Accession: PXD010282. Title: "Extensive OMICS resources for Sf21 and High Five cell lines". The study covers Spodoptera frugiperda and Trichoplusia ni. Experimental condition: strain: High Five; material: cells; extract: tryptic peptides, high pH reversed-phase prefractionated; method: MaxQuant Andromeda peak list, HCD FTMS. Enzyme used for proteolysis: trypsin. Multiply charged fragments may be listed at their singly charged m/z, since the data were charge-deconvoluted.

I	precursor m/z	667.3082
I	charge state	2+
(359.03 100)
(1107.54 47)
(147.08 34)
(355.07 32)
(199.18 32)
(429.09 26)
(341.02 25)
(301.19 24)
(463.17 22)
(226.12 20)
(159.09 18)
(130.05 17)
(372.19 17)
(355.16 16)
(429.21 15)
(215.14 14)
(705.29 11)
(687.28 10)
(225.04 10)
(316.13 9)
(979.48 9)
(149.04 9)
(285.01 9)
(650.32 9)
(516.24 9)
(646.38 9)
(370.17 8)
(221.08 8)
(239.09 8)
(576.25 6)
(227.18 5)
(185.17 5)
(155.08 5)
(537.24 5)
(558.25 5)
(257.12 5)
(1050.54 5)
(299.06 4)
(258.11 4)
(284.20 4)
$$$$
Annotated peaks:
y1-17: 130.05
y1: 147.08
W immonium: 159.09
a2: 215.14
y2-18: 257.12
y2-17: 258.11
y3-17: 355.16
internal SGPQ: 370.17
y3: 372.19
b3: 429.21
internal WEM(ox): 463.17
y5: 516.24
b4: 558.25
b5-18: 687.28
b5: 705.29
What it could be: {"EIWEM(ox)ISGPQQ": 0.99}
Elemental formula: C58H88N14O20S
Error: -0.1 ppm
Neutral mass: 1332.602 Da